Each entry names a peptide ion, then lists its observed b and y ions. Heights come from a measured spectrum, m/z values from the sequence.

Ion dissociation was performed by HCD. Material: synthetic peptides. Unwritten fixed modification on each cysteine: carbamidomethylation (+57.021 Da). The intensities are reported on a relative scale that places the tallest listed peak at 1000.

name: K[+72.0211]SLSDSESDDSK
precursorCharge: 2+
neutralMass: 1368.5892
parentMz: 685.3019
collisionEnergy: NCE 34
peak_list:
  147.113: 68  # y1
  234.145: 289  # y2
  288.155: 516  # b2
  349.172: 196  # y3
  401.239: 339  # b3
  464.199: 109  # y4
  488.271: 43  # b4
  541.728: 7  # y10++
  551.231: 327  # y5
  603.298: 27  # b5
  680.273: 119  # y6
  767.305: 387  # y7
  882.332: 380  # y8
  969.364: 1000  # y9
  1021.432: 8  # b9
  1082.448: 808  # y10
  1136.459: 13  # b10
  1169.480: 685  # y11

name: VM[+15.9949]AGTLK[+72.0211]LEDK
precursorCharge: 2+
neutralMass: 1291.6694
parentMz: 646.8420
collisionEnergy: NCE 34
peak_list:
  147.113: 295  # y1
  247.111: 525  # b2
  262.140: 303  # y2
  318.148: 87  # b3
  391.182: 44  # y3
  504.266: 311  # y4
  597.308: 34  # y10++
  704.383: 293  # y5
  817.467: 211  # y6
  918.514: 148  # y7
  975.536: 422  # y8
  1046.573: 1000  # y9

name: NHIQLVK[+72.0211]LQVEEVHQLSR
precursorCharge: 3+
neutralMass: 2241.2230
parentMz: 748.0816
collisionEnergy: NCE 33
peak_list:
  175.119: 413  # y1
  252.109: 967  # b2
  262.151: 142  # y2
  320.680: 234  # y5++
  365.193: 418  # b3
  370.214: 48  # y6++
  375.235: 217  # y3
  434.735: 36  # y7++
  453.264: 271  # b7++
  493.252: 239  # b4
  499.257: 60  # y8++
  503.294: 340  # y4
  509.806: 108  # b8++
  548.791: 42  # y9++
  606.336: 321  # b5
  612.820: 62  # y10++
  640.353: 581  # y5
  669.362: 59  # y11++
  705.404: 655  # b6
  739.421: 292  # y6
  769.420: 79  # y12++
  818.954: 64  # y13++
  868.464: 462  # y7
  875.497: 50  # y14++
  905.520: 436  # b7
  939.526: 269  # y15++
  996.068: 45  # y16++
  997.506: 1000  # y8
  1018.604: 219  # b8
  1096.575: 724  # y9
  1146.663: 131  # b9
  1224.633: 509  # y10
  1245.731: 35  # b10
  1337.717: 368  # y11
  1503.817: 39  # b12
  1537.833: 173  # y12
  1636.902: 44  # y13

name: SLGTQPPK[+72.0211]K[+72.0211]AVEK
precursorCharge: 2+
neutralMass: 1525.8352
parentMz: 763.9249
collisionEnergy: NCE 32
peak_list:
  147.113: 74  # y1
  201.123: 243  # b2
  258.145: 103  # b3
  276.155: 45  # y2
  359.193: 155  # b4
  375.224: 55  # y3
  441.240: 7  # b8++
  446.261: 66  # y4
  472.277: 39  # y7++
  487.251: 33  # b5
  520.803: 171  # y8++
  541.298: 13  # b9++
  576.817: 5  # b10++
  584.304: 23  # b6
  635.356: 17  # y10++
  646.377: 86  # y5
  681.357: 3  # b7
  690.872: 7  # b12++
  720.409: 3  # y12++
  846.493: 12  # y6
  881.473: 12  # b8
  943.546: 164  # y7
  1040.599: 1000  # y8
  1152.626: 19  # b10
  1168.657: 13  # y9
  1251.694: 3  # b11
  1326.726: 42  # y11
  1380.737: 2  # b12